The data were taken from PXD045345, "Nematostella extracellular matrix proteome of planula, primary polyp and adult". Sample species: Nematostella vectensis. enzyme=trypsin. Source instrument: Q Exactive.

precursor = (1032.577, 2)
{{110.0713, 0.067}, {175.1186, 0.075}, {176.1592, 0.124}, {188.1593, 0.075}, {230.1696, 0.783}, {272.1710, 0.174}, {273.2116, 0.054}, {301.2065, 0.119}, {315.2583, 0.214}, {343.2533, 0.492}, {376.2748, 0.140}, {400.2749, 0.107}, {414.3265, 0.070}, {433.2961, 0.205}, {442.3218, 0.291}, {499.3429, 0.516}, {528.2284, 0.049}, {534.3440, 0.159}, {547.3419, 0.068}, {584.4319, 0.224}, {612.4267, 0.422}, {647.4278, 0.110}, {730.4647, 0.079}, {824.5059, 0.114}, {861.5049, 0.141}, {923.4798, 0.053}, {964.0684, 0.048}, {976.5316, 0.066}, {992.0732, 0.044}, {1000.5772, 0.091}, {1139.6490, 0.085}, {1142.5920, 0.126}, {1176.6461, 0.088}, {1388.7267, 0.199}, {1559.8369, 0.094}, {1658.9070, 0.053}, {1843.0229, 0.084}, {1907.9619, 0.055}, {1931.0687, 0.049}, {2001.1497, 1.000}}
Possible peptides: {"[TMT6plex]-LVGLPDSLDM[Oxidation]MLTGK[TMT6plex]": "about even", "[TMT6plex]-LVGLPDSLDMM[Oxidation]LTGK[TMT6plex]": "about even"}
Localization is not certain.
Protein: enoyl-CoA hydratase (NEMVEDRAFT_v1g189124, A7SF39); Species: Nematostella vectensis; Observed mass: 2063.139 Da
Annotation (best match):
{{110.0713, 0.067} <none>, {175.1186, 0.075} <none>, {176.1592, 0.124} <none>, {188.1593, 0.075} <none>, {230.1696, 0.783} <tag ion>, {272.1710, 0.174} <none>, {273.2116, 0.054} <none>, {301.2065, 0.119} <none>, {315.2583, 0.214} <a1>, {343.2533, 0.492} <b1>, {376.2748, 0.140} <y1>, {400.2749, 0.107} <none>, {414.3265, 0.070} <a2>, {433.2961, 0.205} <y2>, {442.3218, 0.291} <b2>, {499.3429, 0.516} <b3>, {528.2284, 0.049} <int(PDSLD)>, {534.3440, 0.159} <y3>, {547.3419, 0.068} <none>, {584.4319, 0.224} <a4>, {612.4267, 0.422} <b4>, {647.4278, 0.110} <y4>, {730.4647, 0.079} <none>, {824.5059, 0.114} <b6>, {861.5049, 0.141} <y6-64>, {923.4798, 0.053} <none>, {964.0684, 0.048} <none>, {976.5316, 0.066} <y7-64>, {992.0732, 0.044} <none>, {1000.5772, 0.091} <parent-64^2>, {1139.6490, 0.085} <b9>, {1142.5920, 0.126} <none>, {1176.6461, 0.088} <y9-64>, {1388.7267, 0.199} <y11-64>, {1559.8369, 0.094} <none>, {1658.9070, 0.053} <none>, {1843.0229, 0.084} <none>, {1907.9619, 0.055} <none>, {1931.0687, 0.049} <none>, {2001.1497, 1.000} <none>}